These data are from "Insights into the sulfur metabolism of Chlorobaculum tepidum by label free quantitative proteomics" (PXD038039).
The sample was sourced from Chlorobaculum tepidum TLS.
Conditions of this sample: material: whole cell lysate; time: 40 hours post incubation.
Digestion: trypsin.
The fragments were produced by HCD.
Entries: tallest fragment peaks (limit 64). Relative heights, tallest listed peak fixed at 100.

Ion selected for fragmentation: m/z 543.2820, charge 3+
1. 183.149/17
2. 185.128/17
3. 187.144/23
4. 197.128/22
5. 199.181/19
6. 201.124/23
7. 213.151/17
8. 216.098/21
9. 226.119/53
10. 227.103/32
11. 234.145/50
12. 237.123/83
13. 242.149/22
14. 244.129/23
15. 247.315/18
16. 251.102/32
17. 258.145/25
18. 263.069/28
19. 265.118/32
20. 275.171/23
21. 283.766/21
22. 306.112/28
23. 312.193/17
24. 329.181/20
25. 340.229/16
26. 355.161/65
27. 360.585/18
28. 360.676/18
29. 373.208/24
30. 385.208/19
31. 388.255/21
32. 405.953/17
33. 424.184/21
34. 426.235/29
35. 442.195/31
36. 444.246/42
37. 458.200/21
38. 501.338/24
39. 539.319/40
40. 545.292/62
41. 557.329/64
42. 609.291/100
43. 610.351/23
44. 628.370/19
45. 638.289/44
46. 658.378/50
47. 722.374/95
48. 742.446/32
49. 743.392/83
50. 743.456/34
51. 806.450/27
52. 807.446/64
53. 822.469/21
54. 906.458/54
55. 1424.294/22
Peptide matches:
- KDVTIADYLDM[+15.9949]ISK (99%)
Modifications: oxidation on M11
Formula: C71H118N16O25S
Calculated monoisotopic mass: 1626.8175 Da
Protein's organism: Chlorobaculum tepidum
Residues whose order the peaks leave open: K1-D2, V3-T4, D10-I12, S13-K14
Fragment assignments: y5 at 609.291 | y6 at 722.374 | b7 at 743.392 | b5 at 557.329 | y5-CH4SO at 545.292 | b8 at 906.458 | b2-H2O at 226.119 | y6-CH4SO at 658.378 | y2 at 234.145 | b4 at 444.246 | b5-H2O at 539.319 | b2-NH3 at 227.103 | b4-H2O at 426.235 | b6-H2O at 610.351 | b2 at 244.129 | b6 at 628.370